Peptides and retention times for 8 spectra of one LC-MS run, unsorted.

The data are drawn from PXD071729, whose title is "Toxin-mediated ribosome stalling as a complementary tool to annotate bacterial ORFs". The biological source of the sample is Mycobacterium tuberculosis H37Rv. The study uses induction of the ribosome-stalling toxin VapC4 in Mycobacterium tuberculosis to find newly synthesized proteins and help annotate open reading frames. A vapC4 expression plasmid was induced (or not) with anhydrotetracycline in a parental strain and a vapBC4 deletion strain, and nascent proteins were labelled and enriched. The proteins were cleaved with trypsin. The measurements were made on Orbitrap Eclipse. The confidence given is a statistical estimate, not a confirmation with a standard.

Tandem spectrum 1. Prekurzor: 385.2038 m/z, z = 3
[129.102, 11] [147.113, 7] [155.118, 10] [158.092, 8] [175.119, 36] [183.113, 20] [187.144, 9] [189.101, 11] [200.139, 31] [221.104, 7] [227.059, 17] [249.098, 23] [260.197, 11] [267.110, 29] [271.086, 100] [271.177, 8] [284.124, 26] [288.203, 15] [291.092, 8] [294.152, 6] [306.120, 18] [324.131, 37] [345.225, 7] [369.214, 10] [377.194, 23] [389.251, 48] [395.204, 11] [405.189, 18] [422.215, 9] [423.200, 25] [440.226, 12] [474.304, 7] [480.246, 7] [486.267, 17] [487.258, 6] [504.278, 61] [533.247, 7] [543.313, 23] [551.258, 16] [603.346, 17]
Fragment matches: 175.119 y1+ +R, 288.203 y2+ +L, 389.251 y3+ +T, 504.278 y4+ +D, 603.346 y5+ +V, 267.110 b2+ +EH, 324.131 b3+ +G, 423.200 b4+ +V, 551.258 b5+ +Q, 158.092 y1-NH3+, 271.177 y2-NH3+, 486.267 y4-H2O+, 249.098 b2-H2O+, 306.120 b3-H2O+, 405.189 b4-H2O+, 533.247 b5-H2O+, 395.204 a4+, 422.215 internal HGVQ
Proposed peptides:
* EHGVQVDTLR: 99%
Elution time: 40.6 minutes

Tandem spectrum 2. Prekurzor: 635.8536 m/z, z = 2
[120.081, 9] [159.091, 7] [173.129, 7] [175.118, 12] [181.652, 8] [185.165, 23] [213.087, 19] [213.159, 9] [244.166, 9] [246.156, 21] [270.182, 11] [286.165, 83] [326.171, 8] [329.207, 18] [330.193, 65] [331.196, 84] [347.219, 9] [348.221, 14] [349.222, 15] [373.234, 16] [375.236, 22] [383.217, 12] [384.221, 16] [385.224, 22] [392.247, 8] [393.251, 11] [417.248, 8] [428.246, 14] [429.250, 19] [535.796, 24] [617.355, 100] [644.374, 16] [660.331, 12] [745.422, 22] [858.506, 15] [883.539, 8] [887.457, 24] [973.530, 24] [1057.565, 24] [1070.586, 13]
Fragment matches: 175.118 y1+ +R, 417.248 y3+ +IE, 644.374 y5+ +NL, 745.422 y6+ +T, 858.506 y7+ +L, 973.530 y8+ +D, 1070.586 y9+ +P, 535.796 y9++, 173.129 a2+, 270.182 a3+
Proposed peptides:
* LSPDLTNLIER: 99%
Elution time: 92.8 minutes

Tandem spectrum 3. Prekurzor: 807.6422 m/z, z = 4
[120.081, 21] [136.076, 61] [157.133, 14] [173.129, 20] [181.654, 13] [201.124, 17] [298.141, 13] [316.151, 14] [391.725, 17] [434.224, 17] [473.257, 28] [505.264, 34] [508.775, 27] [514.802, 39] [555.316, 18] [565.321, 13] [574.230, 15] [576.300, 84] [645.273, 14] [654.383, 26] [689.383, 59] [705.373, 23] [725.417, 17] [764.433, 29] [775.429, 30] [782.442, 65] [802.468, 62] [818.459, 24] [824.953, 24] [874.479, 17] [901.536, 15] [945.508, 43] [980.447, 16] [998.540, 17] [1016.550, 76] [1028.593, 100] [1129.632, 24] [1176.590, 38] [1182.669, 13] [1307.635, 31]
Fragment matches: 434.224 y4+, 505.264 y5+ +A, 576.300 y6+ +A, 689.383 y7+ +I, 802.468 y8+ +L, 901.536 y9+ +V, 508.775 y10++ +D, 1176.590 y11+ +C(+57.02), 1307.635 y12+ +M, 555.316 b6+, 654.383 b7+ +V, 725.417 b8+ +A, 782.442 b9+ +G, 945.508 b10+ +Y, 1016.550 b11+ +A, 1129.632 b12+ +L, 201.124 y2-NH3+, 764.433 b9-H2O+, 998.540 b11-H2O+, 136.076 Imm-Y
Proposed peptides:
* TPTIAAVAGYALGGGC(+57.02)ELAM(+15.99)MC(+57.02)DVLIAADTAK: 90%
* TPTIAAVAGYALGGGC(+57.02)ELAMM(+15.99)C(+57.02)DVLIAADTAK: 5%
Positional isomers that this scan does not fully resolve.
Probably mixed in: IAAETFTDMLEATPLLQSAMLR, charge 3, m/z 808.09; its peaks: 705.373 y6+, 818.459 y7+, 980.447 b9+, 1028.593 y9+
Elution time: 123.6 minutes

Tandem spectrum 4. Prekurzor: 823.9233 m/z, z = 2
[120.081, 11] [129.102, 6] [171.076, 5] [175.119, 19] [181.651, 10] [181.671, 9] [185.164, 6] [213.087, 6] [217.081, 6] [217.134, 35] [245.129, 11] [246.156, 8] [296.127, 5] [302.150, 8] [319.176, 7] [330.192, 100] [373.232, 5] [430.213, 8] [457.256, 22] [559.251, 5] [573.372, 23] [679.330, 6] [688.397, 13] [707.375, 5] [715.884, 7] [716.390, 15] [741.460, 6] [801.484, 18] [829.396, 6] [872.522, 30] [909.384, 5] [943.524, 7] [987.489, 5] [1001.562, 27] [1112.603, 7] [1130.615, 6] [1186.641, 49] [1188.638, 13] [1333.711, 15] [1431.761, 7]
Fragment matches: 175.119 y1+ +R, 246.156 y2+ +A, 573.372 y5+ +TLL, 688.397 y6+ +D, 801.484 y7+ +L, 872.522 y8+ +A, 1001.562 y9+ +E, 1186.641 y11+ +GQ, 1333.711 y12+ +F, 715.884 y13++ +P, 217.081 b2+ +TD, 1112.603 y10-NH3+, 707.375 y13-NH3++, 296.127 b3-H2O+, 213.087 internal DP, 217.134 internal PF-CO, 245.129 internal PF, 302.150 internal PFG, 559.251 internal PFGQE, 120.081 Imm-F
Proposed peptides:
* TDPFGQEALDTLLAR: 99%
Elution time: 107.3 minutes

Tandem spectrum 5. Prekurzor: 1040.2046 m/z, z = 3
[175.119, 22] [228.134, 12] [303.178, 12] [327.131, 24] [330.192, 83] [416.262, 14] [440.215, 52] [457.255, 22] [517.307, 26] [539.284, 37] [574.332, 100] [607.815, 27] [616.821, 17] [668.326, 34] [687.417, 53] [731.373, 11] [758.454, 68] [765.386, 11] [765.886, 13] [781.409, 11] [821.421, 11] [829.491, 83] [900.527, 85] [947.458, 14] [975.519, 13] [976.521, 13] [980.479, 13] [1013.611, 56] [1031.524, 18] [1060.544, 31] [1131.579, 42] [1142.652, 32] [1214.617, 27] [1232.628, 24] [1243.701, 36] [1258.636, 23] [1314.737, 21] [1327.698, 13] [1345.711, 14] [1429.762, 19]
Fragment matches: 175.119 y1+ +R, 303.178 y2+ +Q, 416.262 y3+ +L, 517.307 y4+ +T, 574.332 y5+ +G, 687.417 y6+ +L, 758.454 y7+ +A, 829.491 y8+ +A, 900.527 y9+ +A, 1013.611 y10+ +L, 1142.652 y11+ +E, 1243.701 y12+ +T, 1314.737 y13+ +A, 1429.762 y14+ +D, 228.134 b3+ +AGV, 947.458 b9+, 1060.544 b10+ +L, 1131.579 b11+ +A, 1232.628 b12+ +T, 616.821 b12++, 1345.711 b13+ +I, 821.421 y17-NH3++, 1214.617 b12-H2O+, 607.815 b12-H2O++, 1327.698 b13-H2O+, 765.386 b15-H2O++, 765.886 b15-H2O++ isotope
Proposed peptides:
* AGVQPLHDELATIDSAADATELAAALGTLQR: 99%
Elution time: 115.7 minutes

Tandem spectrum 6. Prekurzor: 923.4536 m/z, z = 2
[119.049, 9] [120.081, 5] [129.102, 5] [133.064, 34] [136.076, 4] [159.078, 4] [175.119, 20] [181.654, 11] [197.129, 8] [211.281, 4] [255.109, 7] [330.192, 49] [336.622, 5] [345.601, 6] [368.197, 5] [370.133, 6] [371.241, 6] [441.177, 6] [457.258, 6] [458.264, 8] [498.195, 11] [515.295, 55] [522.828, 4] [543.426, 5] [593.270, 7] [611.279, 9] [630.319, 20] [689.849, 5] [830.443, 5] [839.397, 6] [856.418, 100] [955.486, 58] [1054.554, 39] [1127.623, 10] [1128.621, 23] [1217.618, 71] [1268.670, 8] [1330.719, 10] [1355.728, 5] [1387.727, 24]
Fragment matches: 175.119 y1+ +R, 371.241 y3+ +PV, 515.295 y5+ +GS, 630.319 y6+ +D, 856.418 y8+ +PE, 955.486 y9+ +V, 1054.554 y10+ +V, 1217.618 y11+ +Y, 1387.727 y13+ +GI, 839.397 y8-NH3+, 441.177 b6-H2O+, 498.195 b7-H2O+, 611.279 b8-H2O+, 159.078 internal GT, 197.129 internal VP, 136.076 Imm-Y
Proposed peptides:
* GADGGTGIYVVPEDGSPVR: 99%
Elution time: 72.8 minutes

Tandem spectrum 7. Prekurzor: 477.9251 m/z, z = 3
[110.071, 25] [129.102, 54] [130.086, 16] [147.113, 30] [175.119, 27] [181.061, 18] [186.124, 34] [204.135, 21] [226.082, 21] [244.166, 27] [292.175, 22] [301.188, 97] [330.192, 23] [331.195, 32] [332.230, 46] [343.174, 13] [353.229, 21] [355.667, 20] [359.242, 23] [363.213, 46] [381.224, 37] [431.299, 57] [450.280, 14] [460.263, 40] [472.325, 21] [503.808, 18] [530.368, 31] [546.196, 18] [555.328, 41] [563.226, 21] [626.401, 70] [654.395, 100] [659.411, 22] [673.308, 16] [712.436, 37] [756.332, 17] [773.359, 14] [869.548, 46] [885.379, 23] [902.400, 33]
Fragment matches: 147.113 y1+ +K, 332.230 y3+ +GK, 431.299 y4+ +V, 530.368 y5+ +V, 659.411 y6+ +E, 869.548 y8+ +PI, 503.808 y9++ +H, 226.082 b2+ +(-17.03)-QN, 563.226 b5+ +AEH, 773.359 b7+ +PI, 902.400 b8+ +E, 129.102 y1-H2O+, 130.086 y1-NH3+, 546.196 b5-NH3+, 756.332 b7-NH3+, 885.379 b8-NH3+, 110.071 Imm-H
Proposed peptides:
* (-17.03)-QNAEHPIEVVGKK: 98%
Elution time: 43.6 minutes

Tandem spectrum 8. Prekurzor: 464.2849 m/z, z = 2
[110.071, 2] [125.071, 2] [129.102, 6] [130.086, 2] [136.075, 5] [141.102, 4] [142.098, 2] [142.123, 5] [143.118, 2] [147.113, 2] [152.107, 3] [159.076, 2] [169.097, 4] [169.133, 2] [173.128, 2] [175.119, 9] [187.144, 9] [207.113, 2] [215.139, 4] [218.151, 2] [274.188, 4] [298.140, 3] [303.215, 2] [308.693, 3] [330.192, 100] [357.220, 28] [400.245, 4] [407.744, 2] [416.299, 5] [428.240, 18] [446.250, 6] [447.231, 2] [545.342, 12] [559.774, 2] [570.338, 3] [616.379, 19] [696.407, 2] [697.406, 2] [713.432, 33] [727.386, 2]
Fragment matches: 175.119 y1+ +R, 303.215 y2+ +K, 416.299 y3+ +I, 545.342 y4+ +E, 616.379 y5+ +A, 308.693 y5++, 713.432 y6+ +P, 357.220 y6++, 407.744 y7++ +T, 215.139 b2+ +LT, 696.407 y6-NH3+, 187.144 a2+, 298.140 internal PAE
Proposed peptides:
* LTPAEIKR: 99%
Elution time: 34.1 minutes